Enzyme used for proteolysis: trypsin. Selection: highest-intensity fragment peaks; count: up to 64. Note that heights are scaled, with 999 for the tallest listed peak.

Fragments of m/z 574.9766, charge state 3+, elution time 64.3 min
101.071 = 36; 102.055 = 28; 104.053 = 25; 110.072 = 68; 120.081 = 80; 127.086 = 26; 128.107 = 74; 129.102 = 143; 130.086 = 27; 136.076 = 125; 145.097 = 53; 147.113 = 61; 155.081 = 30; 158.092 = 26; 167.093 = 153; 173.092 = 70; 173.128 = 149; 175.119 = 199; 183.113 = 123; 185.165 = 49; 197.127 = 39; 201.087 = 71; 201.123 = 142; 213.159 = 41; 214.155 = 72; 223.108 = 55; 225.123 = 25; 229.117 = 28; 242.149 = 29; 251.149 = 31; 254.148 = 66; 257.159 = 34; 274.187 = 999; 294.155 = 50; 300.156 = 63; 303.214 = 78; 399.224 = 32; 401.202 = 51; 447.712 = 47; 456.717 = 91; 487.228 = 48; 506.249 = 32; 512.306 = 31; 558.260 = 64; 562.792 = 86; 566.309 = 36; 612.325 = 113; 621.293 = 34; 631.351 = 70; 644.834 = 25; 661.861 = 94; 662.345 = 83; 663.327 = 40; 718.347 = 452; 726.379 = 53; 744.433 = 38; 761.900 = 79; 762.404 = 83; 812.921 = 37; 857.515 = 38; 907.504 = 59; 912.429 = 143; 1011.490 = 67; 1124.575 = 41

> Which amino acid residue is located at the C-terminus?
R = arginine.

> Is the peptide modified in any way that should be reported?
Yes - carbamidomethylation on H9.

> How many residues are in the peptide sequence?
17 residues in total.

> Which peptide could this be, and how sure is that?
#1 VTAEVVLVH(cam)PGGGSTSR (0.90)

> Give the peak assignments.
175.119 [y1 +R]; 621.293 [y7]; 718.347 [y8 +P]; 912.429 [y9 +H(cam)]; 456.717 [y9++]; 1011.490 [y10 +V]; 506.249 [y10++]; 1124.575 [y11 +L]; 562.792 [y11++]; 612.325 [y12++ +V]; 661.861 [y13++ +V]; 726.379 [y14++ +E]; 761.900 [y15++ +A]; 201.123 [b2 +VT]; 401.202 [b4 +AE]; 158.092 [y1-NH3]; 447.712 [y9-H2O++]; 183.113 [b2-H2O]; 254.148 [b3-H2O]; 173.128 [a2]; 300.156 [internal-AEV]; 399.224 [internal-AEVV]; 102.055 [E immonium]; 110.072 [H immonium]; 762.404 [y15++ 13C]

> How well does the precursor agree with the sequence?
Referenced to the computed m/z of 574.9760, the error is +1.1 ppm.

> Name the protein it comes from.
Dolichyl-diphosphooligosaccharide--protein glycosyltransferase subunit 1 (Rpn1, Q91YQ5), residues 50 to 66.